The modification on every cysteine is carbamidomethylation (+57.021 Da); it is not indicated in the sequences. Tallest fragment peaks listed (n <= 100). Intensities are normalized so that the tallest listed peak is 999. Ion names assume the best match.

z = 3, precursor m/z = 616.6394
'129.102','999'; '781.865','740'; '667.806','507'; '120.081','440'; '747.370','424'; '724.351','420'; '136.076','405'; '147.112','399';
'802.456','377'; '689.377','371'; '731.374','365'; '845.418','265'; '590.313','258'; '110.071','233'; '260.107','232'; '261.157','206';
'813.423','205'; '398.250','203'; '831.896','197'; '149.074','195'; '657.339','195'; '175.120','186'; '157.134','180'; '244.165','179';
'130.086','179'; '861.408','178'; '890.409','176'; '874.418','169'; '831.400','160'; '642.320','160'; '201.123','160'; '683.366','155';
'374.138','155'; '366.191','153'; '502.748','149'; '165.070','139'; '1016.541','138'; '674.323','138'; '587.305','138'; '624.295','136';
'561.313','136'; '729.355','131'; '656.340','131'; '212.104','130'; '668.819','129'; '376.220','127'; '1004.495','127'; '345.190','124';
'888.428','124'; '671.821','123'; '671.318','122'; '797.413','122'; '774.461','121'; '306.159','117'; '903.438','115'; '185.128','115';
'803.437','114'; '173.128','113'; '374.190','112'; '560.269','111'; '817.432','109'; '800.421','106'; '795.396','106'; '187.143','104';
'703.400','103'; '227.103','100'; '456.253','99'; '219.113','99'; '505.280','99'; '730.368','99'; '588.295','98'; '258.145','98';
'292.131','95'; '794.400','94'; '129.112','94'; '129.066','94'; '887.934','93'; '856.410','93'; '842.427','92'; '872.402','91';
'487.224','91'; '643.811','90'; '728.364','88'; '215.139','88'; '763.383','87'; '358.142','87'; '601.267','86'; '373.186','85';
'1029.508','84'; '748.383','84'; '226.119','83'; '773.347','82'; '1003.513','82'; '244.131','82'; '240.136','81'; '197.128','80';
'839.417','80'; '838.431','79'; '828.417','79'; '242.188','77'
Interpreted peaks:
y1 +K 147.112
y2 +N 261.157
y6 747.370
y6++ 374.190
y7 +N 861.408
y11++ 674.323
b2 +MQ 260.107
b3 +L 373.186
b7 874.418
y1-H2O 129.102
y1-NH3 130.086
y2-NH3 244.131
y6-H2O 729.355
y7-CH4SO 797.413
y11-CH4SO++ 642.320
b7-H2O 856.410
a3 345.190
Proposed peptide: MQLKPM[Oxidation]EINPEM[Oxidation]LNK
Match probability: 90%
Alternatives: M[Oxidation]QLKPM[Oxidation]EINPEMLNK (prob. 5%)
Mods: oxidation on M6 and oxidation on M12
Monoisotopic mass: 1846.8991 Da
Precursor mass error: -1.5 ppm
Backbone bonds with an ion: 8 of 14
Observed mass: 1846.896 Da
Residues whose order the peaks leave open: M1-Q2, P5-E7, P10-L13

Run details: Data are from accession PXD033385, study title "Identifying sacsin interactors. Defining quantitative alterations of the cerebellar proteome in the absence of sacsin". The study's record names Homo sapiens and Mus musculus. Sample details: strain: C57BL/6; material: cerebellum; genotype: wild type; extract: whole tissue lysate (8 M urea); method: Orbitrap Exploris 480. The protease used was trypsin. Spectra were acquired by HCD fragmentation.